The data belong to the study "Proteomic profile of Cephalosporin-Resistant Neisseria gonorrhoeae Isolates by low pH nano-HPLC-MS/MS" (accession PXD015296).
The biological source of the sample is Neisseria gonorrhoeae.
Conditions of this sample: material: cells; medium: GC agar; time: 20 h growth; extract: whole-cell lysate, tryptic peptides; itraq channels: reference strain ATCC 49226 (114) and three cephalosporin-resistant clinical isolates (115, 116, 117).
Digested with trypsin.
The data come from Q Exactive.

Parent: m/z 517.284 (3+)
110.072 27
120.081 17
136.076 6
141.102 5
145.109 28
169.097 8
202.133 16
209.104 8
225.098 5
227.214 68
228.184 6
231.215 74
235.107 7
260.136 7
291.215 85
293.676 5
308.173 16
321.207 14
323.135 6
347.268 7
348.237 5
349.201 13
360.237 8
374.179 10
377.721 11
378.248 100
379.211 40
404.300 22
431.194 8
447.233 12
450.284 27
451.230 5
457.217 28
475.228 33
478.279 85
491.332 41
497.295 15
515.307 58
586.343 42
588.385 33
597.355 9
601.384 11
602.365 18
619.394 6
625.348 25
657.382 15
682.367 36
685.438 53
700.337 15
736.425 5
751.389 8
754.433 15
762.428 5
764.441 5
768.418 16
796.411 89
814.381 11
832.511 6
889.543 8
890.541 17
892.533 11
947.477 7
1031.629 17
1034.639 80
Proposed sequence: (+144.10)-YAVFGNPAAHSK(+144.10)
Confidence: confident, 99%
Other candidates: nothing close
Mods: an iTRAQ 4-plex tag on the N-terminus and an iTRAQ 4-plex tag on K12 | Elemental formula: C66[13C]6H108N18[15N]2O18 | Matched intensity: 54% | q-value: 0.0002 | Measured neutral mass: 1548.830 Da | Order taken from the database: none
Peaks accounted for:
imm. H: 110.072
imm. F: 120.081
imm. Y: 136.076
int PA-CO: 141.102
cleaved tag: 145.109
int PA: 169.097
int AH: 209.104
int HS: 225.098
y1+: 291.215
y4++: 293.676
b1+: 308.173
y2-H2O+: 360.237
y6++: 377.721
y2+: 378.248
b2+: 379.211
a3+: 450.284
b3+: 478.279
y3-H2O+: 497.295
y3+: 515.307
y4+: 586.343
a4+: 597.355
b4+: 625.348
y5+: 657.382
b5+: 682.367
y6-H2O+: 736.425
y6+: 754.433
a6+: 768.418
b6+: 796.411
b8-NH3+: 947.477